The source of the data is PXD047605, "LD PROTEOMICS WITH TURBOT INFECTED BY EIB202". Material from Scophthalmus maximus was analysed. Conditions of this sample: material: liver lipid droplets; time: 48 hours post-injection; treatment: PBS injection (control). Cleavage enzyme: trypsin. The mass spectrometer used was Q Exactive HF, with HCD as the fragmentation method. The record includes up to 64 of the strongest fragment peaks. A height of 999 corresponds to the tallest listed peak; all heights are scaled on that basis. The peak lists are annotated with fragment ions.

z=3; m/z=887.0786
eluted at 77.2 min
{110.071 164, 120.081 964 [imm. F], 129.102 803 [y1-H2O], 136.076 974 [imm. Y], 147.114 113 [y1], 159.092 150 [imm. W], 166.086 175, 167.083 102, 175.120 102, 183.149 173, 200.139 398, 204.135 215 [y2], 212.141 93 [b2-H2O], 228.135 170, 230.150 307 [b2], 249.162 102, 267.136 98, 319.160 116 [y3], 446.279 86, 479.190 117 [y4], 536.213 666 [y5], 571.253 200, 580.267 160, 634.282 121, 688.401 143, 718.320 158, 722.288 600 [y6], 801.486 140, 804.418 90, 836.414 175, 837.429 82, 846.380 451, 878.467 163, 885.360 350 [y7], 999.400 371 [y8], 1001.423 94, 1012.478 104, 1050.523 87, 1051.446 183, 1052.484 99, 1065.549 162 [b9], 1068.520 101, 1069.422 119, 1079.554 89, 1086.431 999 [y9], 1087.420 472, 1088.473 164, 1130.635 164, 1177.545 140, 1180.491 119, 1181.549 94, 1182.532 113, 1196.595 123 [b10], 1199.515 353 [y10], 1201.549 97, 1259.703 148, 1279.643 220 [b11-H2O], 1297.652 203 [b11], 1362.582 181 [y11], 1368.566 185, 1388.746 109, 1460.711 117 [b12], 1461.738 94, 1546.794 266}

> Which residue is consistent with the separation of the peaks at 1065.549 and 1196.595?
The two peaks differ by 131.046; this matches methionine (M), residue mass 131.040.

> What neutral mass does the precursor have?
Take the m/z, subtract 1.00728, multiply what remains by 3, and you get 2658.214 Da.

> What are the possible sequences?
TKPISYLFDMTYLSNYWGC[Carbamidomethyl]DGK
Reliability: firm, 99%
Runners-up: nothing close

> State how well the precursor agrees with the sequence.
Error in ppm: +0.2 (calculated m/z 887.0784).